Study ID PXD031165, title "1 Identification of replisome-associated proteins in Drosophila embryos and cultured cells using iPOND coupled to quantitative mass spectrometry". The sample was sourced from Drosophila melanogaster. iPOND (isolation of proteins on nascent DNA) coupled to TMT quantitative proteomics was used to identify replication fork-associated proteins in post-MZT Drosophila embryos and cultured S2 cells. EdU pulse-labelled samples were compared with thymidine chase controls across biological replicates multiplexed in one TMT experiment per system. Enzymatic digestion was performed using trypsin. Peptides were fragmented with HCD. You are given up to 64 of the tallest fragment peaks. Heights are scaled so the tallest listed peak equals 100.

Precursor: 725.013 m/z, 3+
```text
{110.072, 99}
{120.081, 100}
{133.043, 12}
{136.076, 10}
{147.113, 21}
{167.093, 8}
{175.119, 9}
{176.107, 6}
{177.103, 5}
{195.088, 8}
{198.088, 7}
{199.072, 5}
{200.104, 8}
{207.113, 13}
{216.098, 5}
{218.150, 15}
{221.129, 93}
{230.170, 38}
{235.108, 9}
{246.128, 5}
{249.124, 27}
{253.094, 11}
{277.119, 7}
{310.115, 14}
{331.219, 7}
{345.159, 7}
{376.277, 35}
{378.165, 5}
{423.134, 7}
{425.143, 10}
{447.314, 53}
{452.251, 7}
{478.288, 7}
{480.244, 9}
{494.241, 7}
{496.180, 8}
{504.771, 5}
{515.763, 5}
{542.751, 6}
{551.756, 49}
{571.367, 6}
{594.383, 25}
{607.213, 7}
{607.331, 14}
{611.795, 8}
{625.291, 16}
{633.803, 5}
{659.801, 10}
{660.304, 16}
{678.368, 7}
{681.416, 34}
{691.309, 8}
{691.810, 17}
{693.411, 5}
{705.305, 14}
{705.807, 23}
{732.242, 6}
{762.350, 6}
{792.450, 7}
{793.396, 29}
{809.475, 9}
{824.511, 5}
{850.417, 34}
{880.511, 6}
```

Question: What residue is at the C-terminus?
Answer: Residue: lysine (K).

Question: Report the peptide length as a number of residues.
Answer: The peptide has 17 residues.

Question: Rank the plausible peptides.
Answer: TFEADGHDFC[Carbamidomethyl]LAQSFAK[TMT6plex] [secure, 99%]

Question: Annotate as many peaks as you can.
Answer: 376.277 = y1; 447.314 = y2; 594.383 = y3; 681.416 = y4; 809.475 = y5; 880.511 = y6; 249.124 = b2; 378.165 = b3; 792.450 = y5-NH3; 221.129 = a2; 167.093 = internal-GH-CO; 195.088 = internal-GH; 198.088 = internal-QS-H2O; 200.104 = internal-AQ; 207.113 = internal-SF-CO; 216.098 = internal-QS; 235.108 = internal-SF; 253.094 = internal-HD; 277.119 = internal-FE; 310.115 = internal-DGH; 345.159 = internal-C[Carbamidomethyl]LA; 423.134 = internal-DFC[Carbamidomethyl]; 425.143 = internal-DGHD; 110.072 = imm H; 120.081 = imm F; 133.043 = imm C(cam); 230.170 = whole tag